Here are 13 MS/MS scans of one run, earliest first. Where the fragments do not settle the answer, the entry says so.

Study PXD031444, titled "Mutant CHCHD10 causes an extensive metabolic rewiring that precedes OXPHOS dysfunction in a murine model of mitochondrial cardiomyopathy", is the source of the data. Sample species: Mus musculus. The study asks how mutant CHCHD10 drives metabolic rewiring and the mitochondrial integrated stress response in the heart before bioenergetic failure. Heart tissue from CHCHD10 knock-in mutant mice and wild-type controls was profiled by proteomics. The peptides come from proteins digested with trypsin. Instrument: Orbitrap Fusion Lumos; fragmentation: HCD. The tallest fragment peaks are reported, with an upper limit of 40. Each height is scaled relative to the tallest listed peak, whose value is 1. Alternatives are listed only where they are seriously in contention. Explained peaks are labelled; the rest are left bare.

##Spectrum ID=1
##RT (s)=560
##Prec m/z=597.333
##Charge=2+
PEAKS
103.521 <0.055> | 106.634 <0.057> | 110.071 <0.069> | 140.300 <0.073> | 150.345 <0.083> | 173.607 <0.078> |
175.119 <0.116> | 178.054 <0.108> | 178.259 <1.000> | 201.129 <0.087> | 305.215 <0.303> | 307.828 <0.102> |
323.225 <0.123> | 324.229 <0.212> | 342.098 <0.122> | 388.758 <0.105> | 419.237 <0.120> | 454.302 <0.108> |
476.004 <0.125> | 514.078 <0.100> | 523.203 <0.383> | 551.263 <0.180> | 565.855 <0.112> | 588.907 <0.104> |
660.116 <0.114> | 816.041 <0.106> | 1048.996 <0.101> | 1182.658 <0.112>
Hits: no peptide assigned

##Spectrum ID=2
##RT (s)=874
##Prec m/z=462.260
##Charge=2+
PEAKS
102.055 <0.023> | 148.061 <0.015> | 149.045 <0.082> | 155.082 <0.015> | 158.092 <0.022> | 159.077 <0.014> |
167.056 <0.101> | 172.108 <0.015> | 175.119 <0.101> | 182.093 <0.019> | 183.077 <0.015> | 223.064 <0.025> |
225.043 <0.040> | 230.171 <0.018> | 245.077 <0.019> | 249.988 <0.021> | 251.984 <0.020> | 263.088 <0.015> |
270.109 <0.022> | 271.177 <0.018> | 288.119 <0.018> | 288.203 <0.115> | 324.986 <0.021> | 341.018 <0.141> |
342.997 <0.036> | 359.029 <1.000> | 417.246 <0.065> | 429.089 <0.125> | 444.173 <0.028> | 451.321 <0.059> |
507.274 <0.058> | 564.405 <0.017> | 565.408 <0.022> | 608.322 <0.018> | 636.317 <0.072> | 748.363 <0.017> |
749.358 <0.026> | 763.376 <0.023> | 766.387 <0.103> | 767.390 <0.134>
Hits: unidentified

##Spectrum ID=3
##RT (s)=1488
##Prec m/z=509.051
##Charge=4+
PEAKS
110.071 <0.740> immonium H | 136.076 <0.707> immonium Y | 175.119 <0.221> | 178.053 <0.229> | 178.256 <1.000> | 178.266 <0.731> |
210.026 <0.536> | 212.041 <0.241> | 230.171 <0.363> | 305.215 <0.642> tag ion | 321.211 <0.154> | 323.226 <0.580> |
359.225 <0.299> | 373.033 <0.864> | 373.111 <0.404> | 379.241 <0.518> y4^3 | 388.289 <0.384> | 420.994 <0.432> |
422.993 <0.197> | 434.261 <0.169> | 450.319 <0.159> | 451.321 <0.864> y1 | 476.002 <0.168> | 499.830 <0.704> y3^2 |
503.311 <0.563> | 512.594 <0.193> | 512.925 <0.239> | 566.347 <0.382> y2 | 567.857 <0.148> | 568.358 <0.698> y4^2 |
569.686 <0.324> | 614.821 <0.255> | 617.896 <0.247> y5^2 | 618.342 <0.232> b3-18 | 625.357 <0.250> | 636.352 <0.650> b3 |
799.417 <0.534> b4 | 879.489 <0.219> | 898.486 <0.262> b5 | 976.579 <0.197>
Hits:
- (tmtpro)-TETYVHK(tmtpro)DK(tmtpro) (90%)

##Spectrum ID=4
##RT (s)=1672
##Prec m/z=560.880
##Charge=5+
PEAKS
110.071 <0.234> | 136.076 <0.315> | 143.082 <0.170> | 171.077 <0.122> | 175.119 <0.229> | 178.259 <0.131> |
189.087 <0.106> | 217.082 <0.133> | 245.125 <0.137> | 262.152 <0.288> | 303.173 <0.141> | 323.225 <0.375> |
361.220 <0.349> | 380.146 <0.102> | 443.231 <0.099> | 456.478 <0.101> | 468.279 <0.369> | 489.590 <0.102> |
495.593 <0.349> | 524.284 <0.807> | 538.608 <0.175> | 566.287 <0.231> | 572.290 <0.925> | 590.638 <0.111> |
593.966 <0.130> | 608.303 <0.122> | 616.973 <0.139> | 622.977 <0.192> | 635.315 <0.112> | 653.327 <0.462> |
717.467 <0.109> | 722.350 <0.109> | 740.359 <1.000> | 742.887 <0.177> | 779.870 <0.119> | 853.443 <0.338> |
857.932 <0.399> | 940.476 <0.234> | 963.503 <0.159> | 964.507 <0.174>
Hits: no confident match

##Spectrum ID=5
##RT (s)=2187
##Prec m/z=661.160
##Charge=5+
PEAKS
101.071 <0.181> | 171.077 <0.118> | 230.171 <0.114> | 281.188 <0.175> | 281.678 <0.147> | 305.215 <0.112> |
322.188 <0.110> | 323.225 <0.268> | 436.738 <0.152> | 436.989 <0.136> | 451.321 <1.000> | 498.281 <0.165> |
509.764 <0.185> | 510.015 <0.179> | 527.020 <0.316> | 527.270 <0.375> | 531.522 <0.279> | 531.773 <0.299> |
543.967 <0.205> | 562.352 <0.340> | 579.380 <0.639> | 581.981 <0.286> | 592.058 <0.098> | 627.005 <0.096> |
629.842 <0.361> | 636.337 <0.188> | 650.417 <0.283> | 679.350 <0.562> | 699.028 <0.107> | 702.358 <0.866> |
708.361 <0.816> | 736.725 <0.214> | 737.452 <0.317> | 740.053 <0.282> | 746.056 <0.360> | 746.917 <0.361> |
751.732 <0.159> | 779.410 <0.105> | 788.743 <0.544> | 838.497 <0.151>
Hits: no peptide assigned

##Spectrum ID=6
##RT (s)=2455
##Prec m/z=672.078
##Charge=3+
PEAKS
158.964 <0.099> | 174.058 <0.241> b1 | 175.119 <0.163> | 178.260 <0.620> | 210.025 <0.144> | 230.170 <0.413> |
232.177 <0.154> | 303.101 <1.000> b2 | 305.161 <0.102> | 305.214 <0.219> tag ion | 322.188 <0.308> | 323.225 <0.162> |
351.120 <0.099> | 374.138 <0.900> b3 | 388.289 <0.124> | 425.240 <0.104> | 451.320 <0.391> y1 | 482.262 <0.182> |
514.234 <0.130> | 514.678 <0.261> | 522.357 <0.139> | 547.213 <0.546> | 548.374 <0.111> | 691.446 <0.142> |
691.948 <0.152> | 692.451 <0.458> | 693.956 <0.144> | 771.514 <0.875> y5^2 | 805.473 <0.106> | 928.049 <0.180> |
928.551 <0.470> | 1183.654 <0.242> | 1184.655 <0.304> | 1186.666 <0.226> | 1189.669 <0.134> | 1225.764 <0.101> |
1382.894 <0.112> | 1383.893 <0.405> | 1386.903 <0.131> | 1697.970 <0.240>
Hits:
- (ac)-MEAVPEK(tmtpro)K(tmtpro)K(tmtpro) (55%)

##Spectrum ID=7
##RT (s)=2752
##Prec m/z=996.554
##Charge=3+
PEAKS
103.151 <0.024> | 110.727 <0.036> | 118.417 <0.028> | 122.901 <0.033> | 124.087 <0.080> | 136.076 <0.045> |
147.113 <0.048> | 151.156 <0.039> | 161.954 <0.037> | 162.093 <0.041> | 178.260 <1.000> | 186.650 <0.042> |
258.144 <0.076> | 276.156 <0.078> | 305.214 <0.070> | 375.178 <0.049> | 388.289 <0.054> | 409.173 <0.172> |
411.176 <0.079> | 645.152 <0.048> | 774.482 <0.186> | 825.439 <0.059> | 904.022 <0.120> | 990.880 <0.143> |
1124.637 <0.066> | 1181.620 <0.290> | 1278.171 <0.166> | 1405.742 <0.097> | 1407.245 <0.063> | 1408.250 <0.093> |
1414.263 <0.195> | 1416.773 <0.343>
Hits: no peptide assigned

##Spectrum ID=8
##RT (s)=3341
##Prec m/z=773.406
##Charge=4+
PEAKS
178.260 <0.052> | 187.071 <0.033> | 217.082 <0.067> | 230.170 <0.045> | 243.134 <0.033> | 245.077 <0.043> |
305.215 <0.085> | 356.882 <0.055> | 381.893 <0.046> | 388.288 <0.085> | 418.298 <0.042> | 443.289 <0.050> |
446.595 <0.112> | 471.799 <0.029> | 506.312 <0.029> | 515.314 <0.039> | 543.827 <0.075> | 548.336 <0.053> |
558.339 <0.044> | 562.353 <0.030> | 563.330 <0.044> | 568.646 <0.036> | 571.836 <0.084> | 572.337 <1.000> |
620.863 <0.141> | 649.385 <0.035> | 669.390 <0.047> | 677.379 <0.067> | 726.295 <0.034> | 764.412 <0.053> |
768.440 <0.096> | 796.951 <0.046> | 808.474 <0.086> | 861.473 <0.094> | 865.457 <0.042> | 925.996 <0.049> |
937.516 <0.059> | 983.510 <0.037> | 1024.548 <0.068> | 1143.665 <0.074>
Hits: unknown

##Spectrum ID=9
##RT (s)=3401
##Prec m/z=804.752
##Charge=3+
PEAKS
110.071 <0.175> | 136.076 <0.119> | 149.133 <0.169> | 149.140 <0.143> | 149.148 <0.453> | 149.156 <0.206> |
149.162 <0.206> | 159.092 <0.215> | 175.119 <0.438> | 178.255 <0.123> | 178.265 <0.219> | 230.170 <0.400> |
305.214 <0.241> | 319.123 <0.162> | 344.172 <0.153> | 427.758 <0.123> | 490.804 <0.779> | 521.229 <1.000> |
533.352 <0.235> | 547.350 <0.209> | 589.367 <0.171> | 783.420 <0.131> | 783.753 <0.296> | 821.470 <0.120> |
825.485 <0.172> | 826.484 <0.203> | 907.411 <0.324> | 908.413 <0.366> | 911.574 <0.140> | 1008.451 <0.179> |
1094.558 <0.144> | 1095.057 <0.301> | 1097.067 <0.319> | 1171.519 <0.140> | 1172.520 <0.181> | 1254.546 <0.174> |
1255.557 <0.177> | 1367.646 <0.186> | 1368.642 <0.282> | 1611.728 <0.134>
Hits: no peptide assigned

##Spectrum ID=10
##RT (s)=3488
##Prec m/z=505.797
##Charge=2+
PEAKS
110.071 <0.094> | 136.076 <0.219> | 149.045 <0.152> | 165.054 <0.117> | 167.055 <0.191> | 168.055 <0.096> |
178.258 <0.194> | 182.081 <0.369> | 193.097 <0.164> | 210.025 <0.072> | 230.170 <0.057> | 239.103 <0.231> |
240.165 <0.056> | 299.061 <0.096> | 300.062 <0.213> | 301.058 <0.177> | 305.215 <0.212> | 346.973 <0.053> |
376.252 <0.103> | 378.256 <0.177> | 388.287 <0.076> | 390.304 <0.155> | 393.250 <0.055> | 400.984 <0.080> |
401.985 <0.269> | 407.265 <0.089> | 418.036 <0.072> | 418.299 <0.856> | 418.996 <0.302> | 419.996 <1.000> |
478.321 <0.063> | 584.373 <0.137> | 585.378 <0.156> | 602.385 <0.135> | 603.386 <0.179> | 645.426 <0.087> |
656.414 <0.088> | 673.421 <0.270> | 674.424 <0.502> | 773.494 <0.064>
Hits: unassigned

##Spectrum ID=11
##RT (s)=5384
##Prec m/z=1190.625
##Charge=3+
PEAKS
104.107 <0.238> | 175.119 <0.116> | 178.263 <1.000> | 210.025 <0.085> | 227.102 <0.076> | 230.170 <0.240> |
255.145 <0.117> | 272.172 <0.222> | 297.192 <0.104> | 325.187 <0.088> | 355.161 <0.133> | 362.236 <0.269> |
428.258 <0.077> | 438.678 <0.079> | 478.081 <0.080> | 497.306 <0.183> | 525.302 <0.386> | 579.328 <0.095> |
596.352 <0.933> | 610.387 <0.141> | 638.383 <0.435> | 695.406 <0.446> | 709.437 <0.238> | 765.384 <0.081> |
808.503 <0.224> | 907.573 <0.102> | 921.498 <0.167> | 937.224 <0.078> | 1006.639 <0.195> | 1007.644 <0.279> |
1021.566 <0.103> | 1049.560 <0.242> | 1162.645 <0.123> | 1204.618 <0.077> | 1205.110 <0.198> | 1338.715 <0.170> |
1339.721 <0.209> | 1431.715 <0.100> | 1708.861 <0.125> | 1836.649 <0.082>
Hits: unassigned

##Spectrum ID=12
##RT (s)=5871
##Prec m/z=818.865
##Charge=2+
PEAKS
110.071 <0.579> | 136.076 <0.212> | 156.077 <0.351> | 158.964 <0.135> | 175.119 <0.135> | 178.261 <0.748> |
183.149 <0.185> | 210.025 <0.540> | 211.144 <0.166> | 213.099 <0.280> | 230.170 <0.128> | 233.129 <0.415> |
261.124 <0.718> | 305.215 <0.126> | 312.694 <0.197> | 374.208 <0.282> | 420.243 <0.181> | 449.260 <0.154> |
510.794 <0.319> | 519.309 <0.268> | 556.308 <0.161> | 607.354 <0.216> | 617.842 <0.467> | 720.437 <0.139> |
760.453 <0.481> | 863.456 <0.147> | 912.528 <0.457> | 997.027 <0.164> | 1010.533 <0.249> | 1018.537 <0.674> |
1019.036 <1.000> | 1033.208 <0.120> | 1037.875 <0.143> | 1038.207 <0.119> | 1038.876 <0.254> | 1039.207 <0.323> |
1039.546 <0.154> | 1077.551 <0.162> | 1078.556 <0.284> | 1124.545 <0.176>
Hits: none found

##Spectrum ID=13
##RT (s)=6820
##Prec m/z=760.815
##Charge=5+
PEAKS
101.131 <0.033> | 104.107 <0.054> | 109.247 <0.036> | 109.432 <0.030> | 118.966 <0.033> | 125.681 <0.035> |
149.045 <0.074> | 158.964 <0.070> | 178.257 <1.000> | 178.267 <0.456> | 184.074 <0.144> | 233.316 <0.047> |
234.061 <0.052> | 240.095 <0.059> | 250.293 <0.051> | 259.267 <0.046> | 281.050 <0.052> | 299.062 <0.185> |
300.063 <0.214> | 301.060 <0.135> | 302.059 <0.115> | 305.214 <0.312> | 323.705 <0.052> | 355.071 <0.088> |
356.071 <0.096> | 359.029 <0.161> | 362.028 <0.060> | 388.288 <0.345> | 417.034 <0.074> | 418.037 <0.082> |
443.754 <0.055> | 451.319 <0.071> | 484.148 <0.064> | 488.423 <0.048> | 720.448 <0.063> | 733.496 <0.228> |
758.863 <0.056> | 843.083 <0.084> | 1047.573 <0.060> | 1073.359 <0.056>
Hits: none found